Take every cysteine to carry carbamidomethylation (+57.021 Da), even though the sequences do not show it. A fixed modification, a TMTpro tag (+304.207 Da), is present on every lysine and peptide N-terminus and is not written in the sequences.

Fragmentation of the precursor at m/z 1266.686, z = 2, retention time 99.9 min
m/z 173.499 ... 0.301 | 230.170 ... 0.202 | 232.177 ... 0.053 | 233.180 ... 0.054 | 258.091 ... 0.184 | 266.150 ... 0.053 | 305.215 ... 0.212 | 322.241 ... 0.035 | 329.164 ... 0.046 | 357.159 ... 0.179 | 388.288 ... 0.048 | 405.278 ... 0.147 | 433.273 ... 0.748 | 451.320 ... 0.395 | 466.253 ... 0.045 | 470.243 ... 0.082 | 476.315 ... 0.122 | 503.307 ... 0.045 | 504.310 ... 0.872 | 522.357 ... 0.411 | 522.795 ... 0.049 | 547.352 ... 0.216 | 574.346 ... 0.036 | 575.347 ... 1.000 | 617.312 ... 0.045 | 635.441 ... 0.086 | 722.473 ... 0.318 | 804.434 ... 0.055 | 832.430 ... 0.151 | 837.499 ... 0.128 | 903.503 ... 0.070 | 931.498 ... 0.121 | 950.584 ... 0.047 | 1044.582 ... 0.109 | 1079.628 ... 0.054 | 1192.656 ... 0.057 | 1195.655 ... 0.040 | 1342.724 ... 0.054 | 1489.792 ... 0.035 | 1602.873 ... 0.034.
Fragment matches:
ion	m/z
int. PC	258.09
whole tag	305.22
int. PCV	357.16
a1	405.28
b1	433.27
y1	451.32
int. PCVL	470.24
a2	476.32
b2	504.31
y2	522.36
a3	547.35
b3	575.35
int. PCVLF	617.31
y3	635.44
y4	722.47
a5	804.43
b5	832.43
y5	837.50
a6	903.50
b6	931.50
y6	950.58
b7	1044.58
y7	1079.63
What it could be:
#1 QAAPCVLFFDELDSIAK (0.99)
Elemental formula: C103[13C]14H184N22[15N]4O33S
Monoisotopic mass: 2531.3591 Da
Intensity explained: 83%
Cleavages seen: 13 of 16
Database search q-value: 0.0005
Protein: Transitional endoplasmic reticulum ATPase (Vcp, P46462)
Protein positions: 568-584
Neutral mass: 2531.357 Da

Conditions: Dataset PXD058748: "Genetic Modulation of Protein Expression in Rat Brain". The sample was sourced from Rattus norvegicus. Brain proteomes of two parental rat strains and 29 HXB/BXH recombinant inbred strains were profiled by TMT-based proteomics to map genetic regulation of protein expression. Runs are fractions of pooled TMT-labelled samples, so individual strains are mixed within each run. Sample conditions: material: whole brain. The proteins were cleaved with trypsin. Tandem mass spectra were obtained on Orbitrap Fusion by means of HCD fragmentation.